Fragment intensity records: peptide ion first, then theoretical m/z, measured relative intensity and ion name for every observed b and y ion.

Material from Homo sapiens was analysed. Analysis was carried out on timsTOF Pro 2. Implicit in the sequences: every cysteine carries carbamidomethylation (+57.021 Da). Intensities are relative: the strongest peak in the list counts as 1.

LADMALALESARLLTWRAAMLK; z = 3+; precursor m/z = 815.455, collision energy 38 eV
260.197 0.28 <y2>; 300.155 0.48 <b3>; 431.196 0.33 <b4>; 462.274 0.22 <y4>; 502.233 0.23 <b5>; 615.317 0.22 <b6>;
621.829 0.25 <b12^2>; 686.354 0.15 <b7>; 758.943 0.34 <y13^2>; 799.438 0.20 <b8>; 823.464 0.26 <y14^2>; 875.492 0.23 <y7>;
880.006 0.06 <y15^2>; 915.525 1.00 <y16^2>; 972.067 0.31 <y17^2>; 1007.585 0.42 <y18^2>; 1015.513 0.21 <b10>; 1073.105 0.42 <y19^2>;
1130.619 0.13 <y20^2>; 1166.137 0.32 <y21^2>

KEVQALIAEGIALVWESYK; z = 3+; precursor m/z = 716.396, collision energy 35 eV
391.742 1.00 <b7^2>; 397.208 0.04 <y3>; 520.293 0.59 <b10^2>; 526.251 0.50 <y4>; 556.309 0.21 <b5>; 576.835 0.47 <b11^2>;
669.393 0.44 <b6>; 712.330 0.48 <y5>; 811.398 0.35 <y6>; 853.514 0.36 <b8>; 924.483 0.51 <y7>; 982.557 0.31 <b9>;
995.520 0.35 <y8>; 1039.578 0.40 <b10>; 1294.668 0.33 <y11>; 1336.783 0.25 <b13>

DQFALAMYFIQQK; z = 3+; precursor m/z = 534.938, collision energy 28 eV
403.230 0.42 <y3>; 413.727 0.56 <y6^2>; 462.198 1.00 <b4>; 516.314 0.72 <y4>; 571.307 0.47 <y9^2>; 575.282 0.83 <b5>;
646.320 0.99 <b6>; 663.382 0.67 <y5>; 777.360 0.64 <b7>; 826.446 0.75 <y6>; 940.423 0.05 <b8>; 957.486 0.38 <y7>;
1028.523 0.49 <y8>; 1141.607 0.46 <y9>

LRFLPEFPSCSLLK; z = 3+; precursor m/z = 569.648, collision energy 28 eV
314.202 0.39 <b5^2>; 378.724 0.51 <b6^2>; 402.718 0.54 <y7^2>; 452.258 0.28 <b7^2>; 476.252 0.71 <y8^2>; 530.345 0.14 <b4>;
620.344 0.40 <y5>; 667.832 0.23 <b11^2>; 707.376 0.63 <y6>; 756.440 1.00 <b6>; 804.428 0.88 <y7>; 903.509 0.64 <b7>;
951.497 0.25 <y8>; 1080.539 0.18 <y9>

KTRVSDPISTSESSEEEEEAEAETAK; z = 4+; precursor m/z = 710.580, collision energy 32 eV
319.198 0.45 <y3>; 344.193 0.21 <b6^2>; 424.703 0.37 <y8^2>; 448.240 0.47 <y4>; 449.261 0.40 <b8^2>; 489.225 0.35 <y9^2>;
492.777 0.59 <b9^2>; 519.277 0.93 <y5>; 553.746 0.36 <y10^2>; 586.817 0.58 <b11^2>; 618.267 0.56 <y11^2>; 648.320 0.76 <y6>;
651.338 0.73 <b12^2>; 682.789 0.41 <y12^2>; 687.378 0.47 <b6>; 694.854 0.48 <b13^2>; 719.357 1.00 <y7>; 738.370 0.61 <b14^2>;
784.431 0.43 <b7>; 802.892 0.37 <b15^2>; 848.400 0.43 <y8>; 867.413 0.84 <b16^2>; 897.515 0.26 <b8>; 931.934 0.66 <b17^2>;
971.898 0.30 <y18^2>; 977.442 0.73 <y9>; 984.547 0.30 <b9>; 996.456 0.63 <b18^2>; 1060.977 0.71 <b19^2>; 1085.595 0.15 <b10>;
1096.495 0.46 <b20^2>; 1106.485 0.31 <y10>; 1161.017 0.29 <b21^2>; 1235.527 0.25 <y11>; 1388.702 0.08 <b13>

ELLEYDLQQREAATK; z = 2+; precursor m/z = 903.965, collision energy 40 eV
248.160 1.00 <y2>; 675.378 0.80 <y6>; 763.351 0.43 <b6>; 803.437 0.61 <y7>; 931.496 0.77 <y8>; 1322.670 0.65 <y11>;
1417.696 0.41 <b11>; 1451.713 0.22 <y12>; 1660.818 0.49 <b14>

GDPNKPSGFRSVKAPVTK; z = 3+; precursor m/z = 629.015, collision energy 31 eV
384.151 0.25 <b4>; 444.282 0.03 <y4>; 512.246 0.16 <b5>; 528.765 0.22 <b10^2>; 572.281 0.10 <b11^2>; 621.815 0.44 <b12^2>;
638.872 0.28 <y12^2>; 687.399 1.00 <y13^2>; 721.381 0.18 <b14^2>; 751.446 0.29 <y14^2>; 808.468 0.29 <y15^2>; 819.442 0.34 <b16^2>;
856.994 0.19 <y16^2>; 869.965 0.25 <b17^2>